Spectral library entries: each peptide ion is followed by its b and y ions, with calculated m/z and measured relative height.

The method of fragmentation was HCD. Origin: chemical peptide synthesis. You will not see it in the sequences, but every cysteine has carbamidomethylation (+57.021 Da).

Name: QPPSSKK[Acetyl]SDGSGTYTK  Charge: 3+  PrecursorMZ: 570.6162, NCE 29
(147.113 0.07) = y1
(248.160 0.07) = y2
(411.224 0.04) = y3
(543.259 0.02) = y10²⁺
(569.293 0.07) = y5
(607.307 0.11) = y11²⁺
(625.330 0.04) = b6
(650.823 0.10) = y12²⁺
(656.325 0.06) = y6
(694.339 0.20) = y13²⁺
(713.346 0.17) = y7
(742.865 1.00) = y14²⁺
(828.373 0.09) = y8
(915.405 0.15) = y9
(1085.511 0.05) = y10

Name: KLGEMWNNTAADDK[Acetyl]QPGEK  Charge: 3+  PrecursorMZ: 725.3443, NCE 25
(147.113 0.11) = y1
(333.177 0.02) = y3
(364.701 0.02) = y6²⁺
(422.214 0.03) = y7²⁺
(428.250 0.06) = b4
(430.230 0.97) = y4
(479.727 0.09) = y8²⁺
(487.232 0.11) = b8²⁺
(515.246 0.32) = y9²⁺
(537.755 0.34) = b9²⁺
(550.765 0.17) = y10²⁺
(558.288 0.14) = y5
(559.291 0.15) = b5
(573.274 0.15) = b10²⁺
(601.288 0.03) = y11²⁺
(608.793 0.06) = b11²⁺
(666.306 0.08) = b12²⁺
(728.394 0.20) = y6
(745.370 0.13) = b6
(808.371 0.03) = y14²⁺
(808.872 0.12) = b14²⁺
(843.421 0.27) = y7
(859.413 0.14) = b7
(872.902 0.10) = b15²⁺
(958.448 0.62) = y8
(973.456 0.17) = b8
(1029.485 1.00) = y9
(1074.504 0.14) = b9
(1100.522 0.47) = y10
(1145.541 0.17) = b10
(1201.570 0.08) = y11
(1216.578 0.11) = b11
(1446.632 0.03) = b13

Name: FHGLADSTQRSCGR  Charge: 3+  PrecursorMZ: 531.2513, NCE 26
(285.135 0.28) = b2
(342.156 0.03) = b3
(455.240 0.01) = b4
(476.225 0.14) = y8²⁺
(533.738 0.01) = y9²⁺
(569.257 0.06) = y10²⁺
(625.799 0.06) = y11²⁺
(641.304 0.03) = b6
(654.310 1.00) = y12²⁺
(722.839 0.03) = y13²⁺

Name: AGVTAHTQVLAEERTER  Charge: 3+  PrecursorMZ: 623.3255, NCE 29
(129.066 0.02) = b2
(175.119 0.18) = y1
(228.134 0.12) = b3
(281.159 0.07) = y4²⁺
(329.182 0.14) = b4
(345.680 0.19) = y5²⁺
(400.219 0.07) = b5
(502.262 0.03) = y8²⁺
(537.278 0.10) = b6
(615.826 0.14) = y10²⁺
(638.326 0.06) = b7
(666.349 0.56) = y11²⁺
(734.879 1.00) = y12²⁺
(770.397 0.55) = y13²⁺
(820.921 0.87) = y14²⁺
(847.429 0.11) = b16²⁺
(865.453 0.07) = b9
(870.455 0.03) = y15²⁺

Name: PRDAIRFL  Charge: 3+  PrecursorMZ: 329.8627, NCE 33
(127.584 0.05) = b2²⁺
(132.102 0.10) = y1
(185.098 0.52) = b3²⁺
(220.616 0.07) = b4²⁺
(254.161 0.29) = b2
(277.158 0.01) = b5²⁺
(279.170 0.08) = y2
(355.209 0.62) = b6²⁺
(369.188 0.75) = b3
(428.743 0.02) = b7²⁺
(435.271 1.00) = y3
(440.225 0.55) = b4
(445.764 0.22) = y7²⁺
(548.355 0.31) = y4
(553.309 0.16) = b5
(619.393 0.13) = y5
(734.420 0.06) = y6

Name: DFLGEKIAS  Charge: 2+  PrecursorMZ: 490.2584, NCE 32
(106.050 0.23) = y1
(177.087 0.13) = y2
(263.103 1.00) = b2
(290.171 0.02) = y3
(359.211 0.02) = y7²⁺
(376.187 0.09) = b3
(418.266 0.17) = y4
(433.208 0.06) = b4
(547.309 0.08) = y5
(562.251 0.09) = b5
(604.330 0.70) = y6
(690.346 0.05) = b6
(717.414 0.39) = y7
(803.430 0.17) = b7
(874.467 0.07) = b8

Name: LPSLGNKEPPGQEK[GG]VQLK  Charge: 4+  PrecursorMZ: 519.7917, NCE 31
(147.113 0.19) = y1
(211.144 0.12) = b2
(260.197 0.10) = y2
(298.176 0.06) = b3
(365.235 0.03) = y5²⁺
(413.235 0.07) = y10³⁺
(420.235 0.07) = b8²⁺
(468.761 0.05) = b9²⁺
(487.324 0.17) = y4
(545.798 0.06) = b11²⁺
(570.822 0.18) = y9²⁺
(582.325 0.05) = b6
(609.828 0.05) = b12²⁺
(619.349 1.00) = y10²⁺
(622.674 0.09) = y16³⁺
(655.025 0.94) = y17³⁺
(674.349 0.04) = b13²⁺
(729.462 0.10) = y5
(804.939 0.04) = y13²⁺
(833.450 0.17) = y14²⁺
(839.462 0.06) = b8
(858.504 0.13) = y6
(889.992 0.13) = y15²⁺
(933.508 0.15) = y16²⁺
(1043.584 0.04) = y8
(1140.637 0.04) = y9
(1237.690 0.10) = y10

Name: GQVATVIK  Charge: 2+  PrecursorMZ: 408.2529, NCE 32
(147.113 0.32) = y1
(186.087 1.00) = b2
(260.197 0.54) = y2
(266.179 0.02) = y5²⁺
(285.156 0.07) = b3
(359.265 0.17) = y3
(460.313 0.25) = y4
(531.350 0.57) = y5
(630.419 0.62) = y6

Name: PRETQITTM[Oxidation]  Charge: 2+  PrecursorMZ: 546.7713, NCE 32
(166.053 1.00) = y1
(254.161 0.06) = b2
(267.101 0.73) = y2
(306.659 0.09) = b5²⁺
(363.201 0.02) = b6²⁺
(368.149 0.15) = y3
(383.204 0.02) = b3
(413.725 0.06) = b7²⁺
(481.233 0.02) = y4
(484.251 0.07) = b4
(612.310 0.53) = b5
(725.394 0.55) = b6
(826.442 0.31) = b7
(927.489 0.14) = b8